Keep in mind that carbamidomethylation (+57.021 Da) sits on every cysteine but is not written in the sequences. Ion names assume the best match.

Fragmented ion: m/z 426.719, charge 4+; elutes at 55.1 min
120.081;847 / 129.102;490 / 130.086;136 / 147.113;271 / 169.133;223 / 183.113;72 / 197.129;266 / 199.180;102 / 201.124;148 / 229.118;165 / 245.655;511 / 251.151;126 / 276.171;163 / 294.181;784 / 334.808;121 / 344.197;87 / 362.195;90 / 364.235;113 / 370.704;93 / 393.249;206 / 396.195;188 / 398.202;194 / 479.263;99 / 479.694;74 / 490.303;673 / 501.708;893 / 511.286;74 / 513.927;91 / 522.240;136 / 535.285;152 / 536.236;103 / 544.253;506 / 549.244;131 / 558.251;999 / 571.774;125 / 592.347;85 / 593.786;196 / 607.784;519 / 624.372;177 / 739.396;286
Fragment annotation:
147.11 → y1
294.18 → y2
393.25 → y3
197.13 → y3^2
490.30 → y4
245.66 → y4^2
535.29 → y9^2
276.17 → b2
501.71 → b8^2
558.25 → b9^2
607.78 → b10^2
129.10 → y1-H2O
130.09 → y1-NH3
549.24 → b9-H2O^2
344.20 → int. PVF
120.08 → imm. F
Sequences that fit:
1) FKEETTIDLVPVFK, carrying a calcium ion in place of two protons (+37.947 Da) at an undetermined site - 90%
Protein: Serpin domain-containing protein (PSYICH_LOCUS5974, A0A9P0CSX8)
Residues: 287-300
Species: Psylliodes chrysocephalus
Measured neutral mass: 1702.847 Da

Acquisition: Sample organism: Psylliodes chrysocephalus. Sample conditions: material: whole body, adult females (pool of 4). Digest: trypsin. Instrument: Q Exactive; fragmentation: HCD.